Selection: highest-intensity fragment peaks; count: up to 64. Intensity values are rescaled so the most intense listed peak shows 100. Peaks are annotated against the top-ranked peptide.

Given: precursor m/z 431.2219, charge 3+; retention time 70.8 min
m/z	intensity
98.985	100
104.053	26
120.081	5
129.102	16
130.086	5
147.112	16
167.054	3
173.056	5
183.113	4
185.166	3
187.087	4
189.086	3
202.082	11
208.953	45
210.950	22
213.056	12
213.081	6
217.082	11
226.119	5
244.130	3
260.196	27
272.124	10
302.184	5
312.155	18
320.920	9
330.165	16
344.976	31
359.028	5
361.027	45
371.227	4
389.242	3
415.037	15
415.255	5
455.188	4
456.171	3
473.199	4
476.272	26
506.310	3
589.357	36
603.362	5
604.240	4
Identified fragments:
104.053	imm. M
129.102	y1-H2O
130.086	y1-NH3
147.112	y1
173.056	b2
244.130	a3
260.196	y2
272.124	b3
312.155	internal-ISE-H2O
330.165	internal-ISE
371.227	y3-H2O
389.242	y3
455.188	b5-H2O
456.171	b5-NH3
473.199	b5
476.272	y4
589.357	y5
604.240	b6
Peptide candidates:
1) DGVSNMVISEIK (almost certain, 99%)
Mass error: -3.9 ppm
Backbone bonds with an ion: 9 of 11
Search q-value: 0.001
Protein match: Uncharacterized protein (DPMN_108189, A0A9D4QKP6)
Residues: 733-744
Measured neutral mass: 1290.644 Da

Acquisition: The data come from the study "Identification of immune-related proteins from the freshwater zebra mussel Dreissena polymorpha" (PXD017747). The origin of the sample is Dreissena polymorpha. The digesting enzyme was trypsin. MS/MS acquired on Q Exactive HF.